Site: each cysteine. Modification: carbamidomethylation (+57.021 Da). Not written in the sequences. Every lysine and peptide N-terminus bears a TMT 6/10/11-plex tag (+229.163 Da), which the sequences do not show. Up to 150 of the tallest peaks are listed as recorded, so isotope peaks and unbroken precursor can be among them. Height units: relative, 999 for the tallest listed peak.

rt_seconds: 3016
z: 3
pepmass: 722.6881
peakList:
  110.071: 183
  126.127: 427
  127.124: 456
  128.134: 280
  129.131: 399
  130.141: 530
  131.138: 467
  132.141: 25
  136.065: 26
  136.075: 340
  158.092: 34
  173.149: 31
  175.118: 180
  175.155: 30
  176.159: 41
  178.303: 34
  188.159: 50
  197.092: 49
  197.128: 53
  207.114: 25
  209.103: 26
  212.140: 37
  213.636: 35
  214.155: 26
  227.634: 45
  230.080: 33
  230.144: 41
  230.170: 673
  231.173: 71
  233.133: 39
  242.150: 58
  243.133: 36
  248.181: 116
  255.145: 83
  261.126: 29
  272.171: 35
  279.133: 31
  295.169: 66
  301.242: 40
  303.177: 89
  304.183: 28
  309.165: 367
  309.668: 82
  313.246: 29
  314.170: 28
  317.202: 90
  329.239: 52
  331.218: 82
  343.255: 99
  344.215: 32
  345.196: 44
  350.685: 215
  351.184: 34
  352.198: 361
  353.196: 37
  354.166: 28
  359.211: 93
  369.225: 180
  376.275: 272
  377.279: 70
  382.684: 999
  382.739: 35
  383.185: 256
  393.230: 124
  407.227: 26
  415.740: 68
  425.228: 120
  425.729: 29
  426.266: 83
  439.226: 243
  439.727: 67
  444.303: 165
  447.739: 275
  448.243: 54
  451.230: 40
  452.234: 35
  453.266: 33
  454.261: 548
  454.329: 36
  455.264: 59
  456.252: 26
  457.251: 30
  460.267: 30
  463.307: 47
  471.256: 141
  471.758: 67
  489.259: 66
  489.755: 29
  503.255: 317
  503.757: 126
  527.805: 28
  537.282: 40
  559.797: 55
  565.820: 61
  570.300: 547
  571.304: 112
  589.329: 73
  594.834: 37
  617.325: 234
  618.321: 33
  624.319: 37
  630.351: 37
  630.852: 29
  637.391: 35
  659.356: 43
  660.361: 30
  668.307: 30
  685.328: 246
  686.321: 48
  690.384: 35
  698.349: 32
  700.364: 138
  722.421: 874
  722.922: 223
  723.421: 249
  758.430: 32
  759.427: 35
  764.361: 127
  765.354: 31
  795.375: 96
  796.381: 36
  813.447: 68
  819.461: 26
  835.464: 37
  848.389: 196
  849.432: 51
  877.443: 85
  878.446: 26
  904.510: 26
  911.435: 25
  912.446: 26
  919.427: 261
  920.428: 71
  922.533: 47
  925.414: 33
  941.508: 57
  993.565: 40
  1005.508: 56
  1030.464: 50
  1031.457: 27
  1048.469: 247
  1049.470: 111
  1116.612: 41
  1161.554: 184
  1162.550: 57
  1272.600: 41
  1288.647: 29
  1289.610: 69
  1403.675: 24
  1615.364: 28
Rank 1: SHYM[Oxidation]LQLEAYDGGSPPR
Match probability: 0.99
Mods: oxidation on M4
Molecular formula: C92[13C]4H145N24[15N]O30S
Monoisotopic mass: 2165.0414 Da
Mass error: +0.5 ppm
Share of listed intensity explained: 65%
Backbone bonds with an ion: 15 of 16
Stretches of unproven order: none
Fragment ions:
ion	m/z
imm. H	110.071
tag reporter	126.127
tag reporter	127.124
tag reporter	128.134
tag reporter	129.131
tag reporter	130.141
tag reporter	131.138
tag reporter iso1	132.141
imm. Y	136.075
y1-NH3	158.092
y1	175.118
int LQ-CO	214.155
b2^2	227.634
tag ion	230.170
tag ion iso1	231.173
int M[Oxidation]L-CO	233.133
int LQ	242.150
int LE	243.133
y2-NH3	255.145
int M[Oxidation]L	261.126
y2	272.171
b3^2	309.165
b3^2 iso1	309.668
int LEA	314.170
b1	317.202
y3-NH3	352.198
y3	369.225
b4^2	382.684
b4^2 iso1	383.185
a2	426.266
b5^2	439.226
b5^2 iso1	439.727
b2	454.261
b2 iso1	455.264
y4	456.252
b6^2	503.255
b6^2 iso1	503.757
b7^2	559.797
y6	570.300
y6 iso1	571.304
a3	589.329
b3	617.325
b8^2	624.319
y7	685.328
b4-CH4SO	700.364
b4	764.361
b5-CH4SO	813.447
y8	848.389
b5	877.443
b5 iso1	878.446
y9	919.427
y9 iso1	920.428
b6-CH4SO	941.508
b6	1005.508
y10-H2O	1030.464
y10	1048.469
y10 iso1	1049.470
y11	1161.554
y11 iso1	1162.550
y12	1289.610

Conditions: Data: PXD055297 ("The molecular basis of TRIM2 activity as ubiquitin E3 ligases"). The study covers Homo sapiens and Mus musculus. Sample details: method: TMT isobaric labelling, high pH reversed-phase fractionation, nanoLC-MS/MS DDA; fraction: fraction 11. Proteins were digested with trypsin. Fragmentation was carried out by HCD.